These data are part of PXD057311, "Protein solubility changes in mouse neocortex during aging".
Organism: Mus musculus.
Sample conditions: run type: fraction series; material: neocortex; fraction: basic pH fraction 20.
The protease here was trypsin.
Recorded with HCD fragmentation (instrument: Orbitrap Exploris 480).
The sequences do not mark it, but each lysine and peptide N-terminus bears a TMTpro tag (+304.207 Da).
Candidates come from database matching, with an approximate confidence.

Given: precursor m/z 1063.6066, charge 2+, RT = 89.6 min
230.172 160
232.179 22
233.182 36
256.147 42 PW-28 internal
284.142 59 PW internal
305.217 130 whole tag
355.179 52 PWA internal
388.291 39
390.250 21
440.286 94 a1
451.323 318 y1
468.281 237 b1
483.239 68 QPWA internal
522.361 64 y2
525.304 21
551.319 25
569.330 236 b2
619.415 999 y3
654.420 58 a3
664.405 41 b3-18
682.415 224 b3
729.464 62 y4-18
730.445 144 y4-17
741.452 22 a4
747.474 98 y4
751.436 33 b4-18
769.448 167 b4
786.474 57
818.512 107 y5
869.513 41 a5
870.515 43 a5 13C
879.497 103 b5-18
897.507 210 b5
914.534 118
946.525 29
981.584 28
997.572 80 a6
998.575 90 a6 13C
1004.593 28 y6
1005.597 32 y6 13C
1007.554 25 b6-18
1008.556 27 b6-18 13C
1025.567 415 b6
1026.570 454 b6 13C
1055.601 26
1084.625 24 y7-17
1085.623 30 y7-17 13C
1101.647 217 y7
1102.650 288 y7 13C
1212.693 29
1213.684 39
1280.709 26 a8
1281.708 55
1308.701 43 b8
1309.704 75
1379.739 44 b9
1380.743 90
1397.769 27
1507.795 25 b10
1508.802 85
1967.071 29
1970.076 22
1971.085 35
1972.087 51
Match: YTLSQQPWAQPAK [firm, 99%]
Elemental formula: C86[13C]14H154N20[15N]4O26 | Share of listed intensity explained: 83% | Bonds covered: 12 of 12 | Species: Mus musculus | Order not fixed by the main ion series: none